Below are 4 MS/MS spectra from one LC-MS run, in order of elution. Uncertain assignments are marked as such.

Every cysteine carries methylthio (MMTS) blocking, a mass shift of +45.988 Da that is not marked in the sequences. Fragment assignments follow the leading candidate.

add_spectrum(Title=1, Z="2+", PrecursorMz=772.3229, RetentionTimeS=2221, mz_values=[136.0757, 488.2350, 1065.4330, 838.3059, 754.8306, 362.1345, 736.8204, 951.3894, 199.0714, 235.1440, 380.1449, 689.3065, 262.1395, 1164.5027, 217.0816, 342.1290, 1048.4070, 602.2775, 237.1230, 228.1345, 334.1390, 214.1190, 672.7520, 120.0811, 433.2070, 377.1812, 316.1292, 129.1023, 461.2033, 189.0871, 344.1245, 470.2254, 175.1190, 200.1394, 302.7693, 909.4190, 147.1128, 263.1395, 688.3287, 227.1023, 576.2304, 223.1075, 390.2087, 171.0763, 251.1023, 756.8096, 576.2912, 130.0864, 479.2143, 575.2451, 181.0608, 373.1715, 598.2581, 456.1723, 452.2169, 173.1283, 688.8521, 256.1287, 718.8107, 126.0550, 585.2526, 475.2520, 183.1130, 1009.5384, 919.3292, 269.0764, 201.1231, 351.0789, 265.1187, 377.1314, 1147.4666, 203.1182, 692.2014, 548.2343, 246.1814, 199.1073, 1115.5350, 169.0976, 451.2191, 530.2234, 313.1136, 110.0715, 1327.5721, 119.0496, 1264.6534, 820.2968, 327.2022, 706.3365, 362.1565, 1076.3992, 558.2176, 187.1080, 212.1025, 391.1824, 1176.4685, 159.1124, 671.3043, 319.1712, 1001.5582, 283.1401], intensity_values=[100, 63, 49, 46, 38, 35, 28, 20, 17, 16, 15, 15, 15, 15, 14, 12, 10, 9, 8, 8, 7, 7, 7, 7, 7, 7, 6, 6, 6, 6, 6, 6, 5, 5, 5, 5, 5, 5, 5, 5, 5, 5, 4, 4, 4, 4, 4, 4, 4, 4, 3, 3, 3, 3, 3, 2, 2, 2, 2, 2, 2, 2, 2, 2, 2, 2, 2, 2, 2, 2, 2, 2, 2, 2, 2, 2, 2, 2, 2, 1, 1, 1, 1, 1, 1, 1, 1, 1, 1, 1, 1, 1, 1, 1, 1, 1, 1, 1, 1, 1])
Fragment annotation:
129.1023 → y1-H2O
130.0864 → y1-NH3
136.0757 → immonium Y
147.1128 → y1
189.0871 → a2
199.0714 → b2-H2O
199.1073 → internal PE-CO
200.1394 → internal NL-CO
212.1025 → internal NP
214.1190 → internal VN
217.0816 → b2
223.1075 → internal SY-CO
227.1023 → internal PE
228.1345 → internal NL
235.1440 → internal YV-CO
251.1023 → internal SY
262.1395 → y2
263.1395 → internal YV
327.2022 → internal VNL
342.1290 → internal PED
351.0789 → internal CSN
362.1345 → b3-H2O
373.1715 → y3-H2O
377.1314 → internal NLC
377.1812 → internal YVN
380.1449 → b3
391.1824 → y3
451.2191 → a4
456.1723 → internal NPED
461.2033 → b4-H2O
470.2254 → y4-H2O
479.2143 → b4
488.2350 → y4
575.2451 → b5-H2O
576.2304 → b5-NH3
585.2526 → y5-NH3
602.2775 → y5
671.3043 → y6-H2O
688.3287 → b6-H2O
689.3065 → y6
706.3365 → b6
820.2968 → y7-H2O
838.3059 → y7
951.3894 → y8
1048.4070 → y9-NH3
1065.4330 → y9
1147.4666 → y10-NH3
1164.5027 → y10
1327.5721 → y11
Top hit: ESYVNLCSNPEDK, high, 99%

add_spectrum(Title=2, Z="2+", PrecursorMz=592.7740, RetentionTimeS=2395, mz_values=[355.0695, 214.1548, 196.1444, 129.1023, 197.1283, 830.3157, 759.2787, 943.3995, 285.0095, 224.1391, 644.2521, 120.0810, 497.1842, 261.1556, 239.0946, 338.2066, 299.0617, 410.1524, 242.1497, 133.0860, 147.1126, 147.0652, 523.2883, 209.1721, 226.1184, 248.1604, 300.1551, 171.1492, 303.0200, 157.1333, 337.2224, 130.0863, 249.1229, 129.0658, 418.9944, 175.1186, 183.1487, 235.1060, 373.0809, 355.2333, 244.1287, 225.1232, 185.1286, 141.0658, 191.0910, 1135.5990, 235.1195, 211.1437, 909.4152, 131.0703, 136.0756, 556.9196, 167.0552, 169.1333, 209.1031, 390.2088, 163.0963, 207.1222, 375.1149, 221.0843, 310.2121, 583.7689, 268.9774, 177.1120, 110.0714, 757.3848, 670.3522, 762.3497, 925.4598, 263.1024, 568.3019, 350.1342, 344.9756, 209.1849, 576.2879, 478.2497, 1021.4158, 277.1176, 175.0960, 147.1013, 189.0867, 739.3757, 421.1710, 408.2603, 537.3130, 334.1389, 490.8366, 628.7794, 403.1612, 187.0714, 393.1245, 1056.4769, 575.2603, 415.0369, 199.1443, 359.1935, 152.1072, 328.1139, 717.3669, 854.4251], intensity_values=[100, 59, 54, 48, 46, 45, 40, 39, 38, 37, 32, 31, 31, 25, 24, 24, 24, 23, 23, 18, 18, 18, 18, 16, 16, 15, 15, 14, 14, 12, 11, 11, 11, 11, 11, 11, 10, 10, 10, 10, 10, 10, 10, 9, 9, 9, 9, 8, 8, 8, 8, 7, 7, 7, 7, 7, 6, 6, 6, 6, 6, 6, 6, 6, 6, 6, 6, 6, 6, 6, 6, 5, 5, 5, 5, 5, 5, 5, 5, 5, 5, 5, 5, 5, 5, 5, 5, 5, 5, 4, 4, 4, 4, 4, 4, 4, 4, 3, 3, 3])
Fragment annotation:
120.0810 → immonium F
129.1023 → y1-H2O
130.0863 → y1-NH3
147.1126 → y1
214.1548 → a2
224.1391 → b2-H2O
225.1232 → b2-NH3
242.1497 → b2
244.1287 → y2-NH3
261.1556 → y2
300.1551 → internal LAD
334.1389 → internal ADF
337.2224 → b3-H2O
338.2066 → b3-NH3
350.1342 → internal DFS
355.2333 → b3
393.1245 → y3-NH3
408.2603 → b4-H2O
410.1524 → y3
421.1710 → internal ADFS
497.1842 → y4
523.2883 → b5-H2O
583.7689 → precursor-H2O++
644.2521 → y5
670.3522 → b6-H2O
757.3848 → b7-H2O
759.2787 → y6
830.3157 → y7
943.3995 → y8
1021.4158 → b9-NH3
1056.4769 → y9
Top hit: QLLADFSCNK, high, 99%

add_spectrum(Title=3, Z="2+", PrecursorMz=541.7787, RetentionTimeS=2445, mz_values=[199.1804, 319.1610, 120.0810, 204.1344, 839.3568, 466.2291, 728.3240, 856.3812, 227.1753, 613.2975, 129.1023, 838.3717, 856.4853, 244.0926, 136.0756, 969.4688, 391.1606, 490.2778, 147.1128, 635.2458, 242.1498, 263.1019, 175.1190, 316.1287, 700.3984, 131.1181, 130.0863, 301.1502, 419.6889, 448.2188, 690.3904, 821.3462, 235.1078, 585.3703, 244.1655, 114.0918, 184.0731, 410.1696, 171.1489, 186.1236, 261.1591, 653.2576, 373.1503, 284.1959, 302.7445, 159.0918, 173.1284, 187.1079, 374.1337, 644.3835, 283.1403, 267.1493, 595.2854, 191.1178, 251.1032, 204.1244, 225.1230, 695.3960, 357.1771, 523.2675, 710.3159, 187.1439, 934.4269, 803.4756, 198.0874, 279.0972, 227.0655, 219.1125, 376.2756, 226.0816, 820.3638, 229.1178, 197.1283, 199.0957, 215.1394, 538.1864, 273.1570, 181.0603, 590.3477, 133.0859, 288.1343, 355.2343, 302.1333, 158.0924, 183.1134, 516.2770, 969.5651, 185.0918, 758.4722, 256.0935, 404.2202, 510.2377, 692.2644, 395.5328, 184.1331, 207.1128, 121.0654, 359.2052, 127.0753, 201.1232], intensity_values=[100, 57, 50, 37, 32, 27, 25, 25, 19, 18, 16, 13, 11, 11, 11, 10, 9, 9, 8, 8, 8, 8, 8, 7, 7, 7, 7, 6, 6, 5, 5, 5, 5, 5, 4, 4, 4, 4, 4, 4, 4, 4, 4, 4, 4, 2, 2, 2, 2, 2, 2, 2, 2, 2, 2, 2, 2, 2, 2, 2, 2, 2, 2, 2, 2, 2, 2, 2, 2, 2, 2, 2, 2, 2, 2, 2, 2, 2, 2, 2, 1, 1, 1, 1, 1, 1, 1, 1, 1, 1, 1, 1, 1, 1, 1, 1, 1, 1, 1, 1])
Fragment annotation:
120.0810 → immonium F
129.1023 → y1-H2O
130.0863 → y1-NH3
147.1128 → y1
199.1804 → a2
227.1753 → b2
242.1498 → internal LQ
355.2343 → b3
419.6889 → y6-H2O++
710.3159 → y5-H2O
728.3240 → y5
838.3717 → y6-H2O
839.3568 → y6-NH3
856.3812 → y6
969.4688 → y7
Top hit: LLQRCFEK, low, 40% or something unlisted, low, 60%

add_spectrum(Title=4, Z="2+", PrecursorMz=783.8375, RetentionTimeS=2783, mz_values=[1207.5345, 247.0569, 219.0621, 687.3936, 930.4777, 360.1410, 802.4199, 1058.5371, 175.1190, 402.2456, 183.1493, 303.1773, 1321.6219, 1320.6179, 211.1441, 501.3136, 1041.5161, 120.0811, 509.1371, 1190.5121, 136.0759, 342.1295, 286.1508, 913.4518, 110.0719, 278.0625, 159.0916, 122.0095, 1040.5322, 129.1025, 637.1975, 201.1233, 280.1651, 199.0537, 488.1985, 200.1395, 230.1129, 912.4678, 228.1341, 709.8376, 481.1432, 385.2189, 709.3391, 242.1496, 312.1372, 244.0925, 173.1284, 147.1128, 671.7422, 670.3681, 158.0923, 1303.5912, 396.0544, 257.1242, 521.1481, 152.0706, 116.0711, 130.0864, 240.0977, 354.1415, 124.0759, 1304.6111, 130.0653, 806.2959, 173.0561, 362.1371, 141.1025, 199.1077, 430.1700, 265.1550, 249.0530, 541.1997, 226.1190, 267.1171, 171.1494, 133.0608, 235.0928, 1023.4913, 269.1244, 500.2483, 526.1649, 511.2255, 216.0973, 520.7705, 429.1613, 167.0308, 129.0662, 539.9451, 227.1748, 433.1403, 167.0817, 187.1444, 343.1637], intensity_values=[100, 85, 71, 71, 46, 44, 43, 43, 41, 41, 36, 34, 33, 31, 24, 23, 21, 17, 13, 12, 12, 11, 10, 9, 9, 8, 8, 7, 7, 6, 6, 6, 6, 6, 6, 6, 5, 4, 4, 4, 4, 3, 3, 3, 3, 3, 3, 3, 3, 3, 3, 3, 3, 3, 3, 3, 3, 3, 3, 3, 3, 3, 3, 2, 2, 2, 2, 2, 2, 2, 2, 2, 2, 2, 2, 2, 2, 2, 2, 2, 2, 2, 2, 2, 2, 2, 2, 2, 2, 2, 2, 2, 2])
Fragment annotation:
122.0095 → a1
158.0923 → y1-NH3
159.0916 → immonium W
175.1190 → y1
183.1493 → internal PL-CO
200.1395 → internal VQ-CO
211.1441 → internal PL
216.0973 → internal QD-CO
219.0621 → a2
228.1341 → internal VQ
244.0925 → internal QD
247.0569 → b2
257.1242 → internal QQ
278.0625 → internal CQ
286.1508 → y2-NH3
303.1773 → y2
342.1295 → b3-H2O
360.1410 → b3
385.2189 → y3-NH3
402.2456 → y3
430.1700 → internal QDW
481.1432 → a4
488.1985 → internal PLCQ
500.2483 → internal DWVV
501.3136 → y4
509.1371 → b4
520.7705 → y8-H2O++
521.1481 → internal CQQD
637.1975 → b5
670.3681 → y5-NH3
687.3936 → y5
709.3391 → y11++
709.8376 → y11++ iso1
802.4199 → y6
912.4678 → y7-H2O
913.4518 → y7-NH3
930.4777 → y7
1040.5322 → y8-H2O
1041.5161 → y8-NH3
1058.5371 → y8
1190.5121 → y9-NH3
1207.5345 → y9
1303.5912 → y10-NH3
1320.6179 → y10
1321.6219 → y10 iso1
Top hit: CPLCQQDWVVQR, high, 99%

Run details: The study's record names Caenorhabditis elegans and Homo sapiens. Sample details: strain: HEK293; material: cells; genotype: HA::AdipoR2 stable expression; extract: anti-HA immunoprecipitate; method: Q Exactive HF, HCD. The sample was digested using trypsin. The experiment used HCD for fragmentation.